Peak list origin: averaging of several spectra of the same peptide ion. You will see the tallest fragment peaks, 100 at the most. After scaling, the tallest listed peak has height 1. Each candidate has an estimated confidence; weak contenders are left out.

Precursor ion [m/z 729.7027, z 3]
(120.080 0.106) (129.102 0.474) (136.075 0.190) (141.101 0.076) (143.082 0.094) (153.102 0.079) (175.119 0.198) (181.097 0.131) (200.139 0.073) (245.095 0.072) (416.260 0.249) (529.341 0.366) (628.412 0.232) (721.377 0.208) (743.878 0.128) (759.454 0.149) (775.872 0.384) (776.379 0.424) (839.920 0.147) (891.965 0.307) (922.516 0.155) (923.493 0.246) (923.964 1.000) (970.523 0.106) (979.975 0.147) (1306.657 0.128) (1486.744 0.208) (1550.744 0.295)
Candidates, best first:
1. AAPTPAKPM[+15.9949]GPN[+0.9840]DYMVIGLAR | 0.98
Modifications: oxidation on M9 and deamidation on N12
Molecular formula: C96H155N25O29S2
Monoisotopic mass: 2186.0864 Da
Intensity explained: 75%
Bonds covered: 11 of 20
Species: Escherichia coli
Peak assignments:
mz,ion
136.075,immonium Y
143.082,b2
175.119,y1
200.139,internal AK
245.095,internal PM[+15.9949]
416.260,y4
529.341,y5
628.412,y6
743.878,y14-CH4SO++
759.454,y7
775.872,y14++
776.379,y14++ iso1
839.920,y15++
891.965,y17-CH4SO++
922.516,y8
923.964,y17++
1306.657,y12
1486.744,y14-CH4SO
1550.744,y14

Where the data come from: The biological source of the sample is Escherichia coli. Fragmentation = HCD.